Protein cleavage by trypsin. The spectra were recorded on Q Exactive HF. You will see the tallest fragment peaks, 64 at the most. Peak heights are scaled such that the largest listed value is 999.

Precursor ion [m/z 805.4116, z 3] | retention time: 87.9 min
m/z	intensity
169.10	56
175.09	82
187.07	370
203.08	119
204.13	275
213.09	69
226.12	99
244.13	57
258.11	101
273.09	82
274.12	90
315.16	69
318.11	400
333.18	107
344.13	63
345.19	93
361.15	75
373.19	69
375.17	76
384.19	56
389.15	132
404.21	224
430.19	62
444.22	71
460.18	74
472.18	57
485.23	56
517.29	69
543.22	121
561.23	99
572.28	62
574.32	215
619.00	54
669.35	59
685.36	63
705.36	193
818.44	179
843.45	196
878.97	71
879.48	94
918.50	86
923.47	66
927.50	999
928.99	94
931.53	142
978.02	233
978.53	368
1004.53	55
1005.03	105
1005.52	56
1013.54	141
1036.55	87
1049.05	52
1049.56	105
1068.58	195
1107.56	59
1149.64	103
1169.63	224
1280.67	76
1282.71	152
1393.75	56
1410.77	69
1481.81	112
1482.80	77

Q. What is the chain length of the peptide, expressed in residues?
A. The peptide is 24 residues long.

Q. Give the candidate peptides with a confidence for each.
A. GEMAATPAGFAQLTHLLMGLAEGK, 0.99

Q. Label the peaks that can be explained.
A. internal PA 169.10, internal MA-CO 175.09, b2 187.07, internal MA 203.08, y2 204.13, internal PAG 226.12, internal AAT 244.13, internal AEG 258.11, internal MAA 274.12, y3-H2O 315.16, b3 318.11, y3 333.18, a4 361.15, internal PAGF 373.19, internal MAAT 375.17, b4 389.15, y4 404.21, internal PAGFA 444.22, b5 460.18, y5 517.29, b6-H2O 543.22, b6 561.23, internal PAGFAQ 572.28, y6 574.32, y7 705.36, y8 818.44, y16^2+ 843.45, y17^2+ 878.97, y17^2+ isotope 879.48, y18-H2O^2+ 918.50, y18^2+ 927.50, y9 931.53, y19^2+ 978.02, y19^2+ isotope 978.53, y20-H2O^2+ 1004.53, y20-NH3^2+ 1005.03, y20^2+ 1013.54, y21^2+ 1049.05, y21^2+ isotope 1049.56, y10 1068.58, y11 1169.63, y12 1282.71, y13-NH3 1393.75, y13 1410.77, y14 1481.81

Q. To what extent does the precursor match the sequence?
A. Theory gives m/z 805.4117; the error is then -0.2 ppm.

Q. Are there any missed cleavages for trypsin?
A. No, none.

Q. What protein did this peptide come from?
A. Protein deacetylase HDAC6 (HDAC6, A0A3Q1MFK1), residues 444 to 467.